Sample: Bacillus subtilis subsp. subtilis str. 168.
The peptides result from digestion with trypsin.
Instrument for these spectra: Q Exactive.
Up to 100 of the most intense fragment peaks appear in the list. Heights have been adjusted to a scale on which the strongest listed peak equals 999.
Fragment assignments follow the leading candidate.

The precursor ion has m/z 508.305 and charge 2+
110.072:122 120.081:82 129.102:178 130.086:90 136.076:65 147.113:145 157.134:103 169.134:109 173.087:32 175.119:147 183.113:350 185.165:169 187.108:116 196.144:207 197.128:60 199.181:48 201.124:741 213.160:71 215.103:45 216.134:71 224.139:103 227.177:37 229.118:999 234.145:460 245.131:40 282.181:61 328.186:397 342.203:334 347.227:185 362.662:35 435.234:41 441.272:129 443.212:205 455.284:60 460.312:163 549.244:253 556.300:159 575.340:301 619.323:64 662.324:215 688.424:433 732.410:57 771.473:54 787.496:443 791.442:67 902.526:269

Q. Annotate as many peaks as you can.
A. y1 (147.113), y2 (234.145), y3 (347.227), y4 (460.312), y5 (575.340), y6 (688.424), y7 (787.496), y8 (902.526), b2 (229.118), b3 (328.186), b4 (441.272), b5 (556.300), y1-H2O (129.102), y1-NH3 (130.086), y2-H2O (216.134), a2 (201.124), int. VI-CO (185.165), int. DV-CO (187.108), int. LI-CO (199.181), int. VI (213.160), int. DV (215.103), int. LI (227.177), int. IN(deam)L (342.203), int. DVIN(deam) (443.212), int. IN(deam)LI (455.284)

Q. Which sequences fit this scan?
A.
1. LDVIN(deam)LISK, very strong, 99%

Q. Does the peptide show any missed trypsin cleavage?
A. Missed cleavages: none.

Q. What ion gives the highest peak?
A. m/z 229.118 is identified as b2, representing the first 2 residues (LD), charge 1+.

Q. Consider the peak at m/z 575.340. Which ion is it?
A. m/z 575.340 corresponds to y5, i.e. the last 5 residues (NLISK), charge 1+.

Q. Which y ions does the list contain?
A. y1, y2, y3, y4, y5, y6, y7 and y8.